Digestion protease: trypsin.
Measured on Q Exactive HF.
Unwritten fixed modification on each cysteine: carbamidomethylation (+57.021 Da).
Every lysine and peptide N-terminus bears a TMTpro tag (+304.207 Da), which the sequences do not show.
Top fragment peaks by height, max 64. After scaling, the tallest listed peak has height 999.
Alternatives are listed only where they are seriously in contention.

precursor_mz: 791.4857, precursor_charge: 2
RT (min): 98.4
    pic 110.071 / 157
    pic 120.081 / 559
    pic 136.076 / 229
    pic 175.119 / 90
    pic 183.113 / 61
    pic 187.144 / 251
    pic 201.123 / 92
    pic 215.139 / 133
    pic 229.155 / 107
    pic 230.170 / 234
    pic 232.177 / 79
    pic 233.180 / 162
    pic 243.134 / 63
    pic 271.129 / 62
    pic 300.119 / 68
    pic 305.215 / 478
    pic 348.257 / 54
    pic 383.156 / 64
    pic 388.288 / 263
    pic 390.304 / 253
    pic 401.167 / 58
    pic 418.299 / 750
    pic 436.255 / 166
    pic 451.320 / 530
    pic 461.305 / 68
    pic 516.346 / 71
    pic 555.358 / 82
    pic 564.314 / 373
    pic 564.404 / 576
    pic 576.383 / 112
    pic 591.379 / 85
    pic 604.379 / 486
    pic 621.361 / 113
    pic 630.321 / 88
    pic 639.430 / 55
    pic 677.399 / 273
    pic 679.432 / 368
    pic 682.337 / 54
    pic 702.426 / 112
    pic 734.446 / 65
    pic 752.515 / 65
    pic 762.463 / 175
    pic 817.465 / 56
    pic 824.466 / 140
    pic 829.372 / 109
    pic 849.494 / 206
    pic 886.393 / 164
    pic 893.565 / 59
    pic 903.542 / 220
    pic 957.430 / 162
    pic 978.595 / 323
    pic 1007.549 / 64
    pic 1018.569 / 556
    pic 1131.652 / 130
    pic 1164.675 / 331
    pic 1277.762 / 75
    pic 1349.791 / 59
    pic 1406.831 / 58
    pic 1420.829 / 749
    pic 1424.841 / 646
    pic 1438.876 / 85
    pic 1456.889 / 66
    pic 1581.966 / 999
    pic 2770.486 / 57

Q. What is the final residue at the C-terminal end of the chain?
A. That is lysine (K).

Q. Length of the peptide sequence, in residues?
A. A total of 7 residues.

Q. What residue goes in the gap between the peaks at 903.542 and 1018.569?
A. Delta = 115.027; match: aspartate (D) (residue mass 115.027).

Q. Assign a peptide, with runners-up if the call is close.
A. {"LWWLDLK": "very high, 98%"}

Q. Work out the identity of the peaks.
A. 451.320 -> y1, 564.404 -> y2, 679.432 -> y3, 978.595 -> y5, 1164.675 -> y6, 418.299 -> b1, 604.379 -> b2, 903.542 -> b4, 1018.569 -> b5, 1131.652 -> b6, 390.304 -> a1, 576.383 -> a2, 762.463 -> a3, 1581.966 -> precursor, 305.215 -> intact tag

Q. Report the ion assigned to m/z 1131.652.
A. The identity of the m/z 1131.652 peak is b6: the first 6 residues (LWWLDL), charge 1+.